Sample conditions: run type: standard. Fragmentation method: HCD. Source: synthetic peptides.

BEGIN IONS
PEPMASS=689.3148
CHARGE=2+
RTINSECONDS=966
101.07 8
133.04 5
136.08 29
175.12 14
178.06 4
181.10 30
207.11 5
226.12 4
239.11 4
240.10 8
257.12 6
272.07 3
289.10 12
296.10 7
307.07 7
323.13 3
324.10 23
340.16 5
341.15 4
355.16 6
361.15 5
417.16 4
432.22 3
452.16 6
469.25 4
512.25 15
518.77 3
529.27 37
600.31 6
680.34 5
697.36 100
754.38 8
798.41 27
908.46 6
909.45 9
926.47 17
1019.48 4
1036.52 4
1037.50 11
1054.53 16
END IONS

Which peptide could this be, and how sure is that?
YC[Carbamidomethyl]QQTPAPGAER 99%

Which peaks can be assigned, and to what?
175.12 y1+ +R; 432.22 y4+ +GAE; 529.27 y5+ +P; 600.31 y6+ +A; 697.36 y7+ +P; 798.41 y8+ +T; 926.47 y9+ +Q; 1054.53 y10+ +Q; 324.10 b2+ +YC[Carbamidomethyl]; 452.16 b3+ +Q; 512.25 y5-NH3+; 680.34 y7-NH3+; 908.46 y9-H2O+; 909.45 y9-NH3+; 1036.52 y10-H2O+; 1037.50 y10-NH3+; 518.77 y10-H2O++; 296.10 a2+; 226.12 internal APG; 257.12 internal QQ; 289.10 internal C[Carbamidomethyl]Q; 355.16 internal PGAE; 417.16 internal C[Carbamidomethyl]QQ; 101.07 imm(Q); 133.04 imm(C(cam)); 136.08 imm(Y)

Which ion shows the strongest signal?
m/z 697.36 represents y7+, namely the last 7 residues (PAPGAER), charge 1+.

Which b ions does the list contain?
b2 and b3.

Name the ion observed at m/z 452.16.
The ion b3+ gives the peak at m/z 452.16; it corresponds to the first 3 residues (YCQ), charge 1+.